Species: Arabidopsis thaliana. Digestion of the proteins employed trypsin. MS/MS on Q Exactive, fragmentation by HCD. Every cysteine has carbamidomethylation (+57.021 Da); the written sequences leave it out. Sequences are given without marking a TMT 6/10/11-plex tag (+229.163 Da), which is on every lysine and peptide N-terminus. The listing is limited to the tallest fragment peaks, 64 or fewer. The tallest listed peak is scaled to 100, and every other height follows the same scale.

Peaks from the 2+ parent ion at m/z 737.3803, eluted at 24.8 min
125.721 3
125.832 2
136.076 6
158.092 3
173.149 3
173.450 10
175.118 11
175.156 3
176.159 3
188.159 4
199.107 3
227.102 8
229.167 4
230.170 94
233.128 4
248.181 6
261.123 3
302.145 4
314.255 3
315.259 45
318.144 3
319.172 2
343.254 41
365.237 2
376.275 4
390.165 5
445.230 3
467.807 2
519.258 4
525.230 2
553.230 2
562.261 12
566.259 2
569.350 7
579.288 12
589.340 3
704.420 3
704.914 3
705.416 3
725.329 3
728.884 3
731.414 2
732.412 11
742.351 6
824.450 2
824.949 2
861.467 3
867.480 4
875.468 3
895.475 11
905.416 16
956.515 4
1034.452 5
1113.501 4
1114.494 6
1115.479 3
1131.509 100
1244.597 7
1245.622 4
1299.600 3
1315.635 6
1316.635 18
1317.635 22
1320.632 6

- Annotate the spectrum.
  175.118 (y1) | 319.172 (y3) | 579.288 (y5) | 742.351 (y6) | 905.416 (y7) | 1034.452 (y8) | 1131.509 (y9) | 566.259 (y9^2) | 343.254 (b1) | 569.350 (b3) | 732.412 (b4) | 895.475 (b5) | 158.092 (y1-NH3) | 302.145 (y3-NH3) | 562.261 (y5-NH3) | 725.329 (y6-NH3) | 1113.501 (y9-H2O) | 315.259 (a1) | 704.420 (a4) | 867.480 (a5) | 199.107 (PE-CO internal) | 227.102 (PE internal) | 233.128 (YP-CO internal) | 261.123 (YP internal) | 318.144 (PYG internal) | 390.165 (PEY internal) | 553.230 (PEYY internal) | 136.076 (immonium Y) | 230.170 (whole tag)

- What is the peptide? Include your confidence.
  IPEYYPYGSR
Estimated probability: 99%

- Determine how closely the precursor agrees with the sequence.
  Using the theoretical m/z of 737.3824, one obtains an error of -2.9 ppm.

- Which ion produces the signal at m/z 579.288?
  The peak at m/z 579.288 is the ion y5, which here means the last 5 residues (PYGSR), charge 1+.

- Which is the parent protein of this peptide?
  Glucose-6-phosphate 1-dehydrogenase 2, chloroplastic (G6PD2, Q9FY99), residues 564 to 573; number of other genes with the same peptide: 1.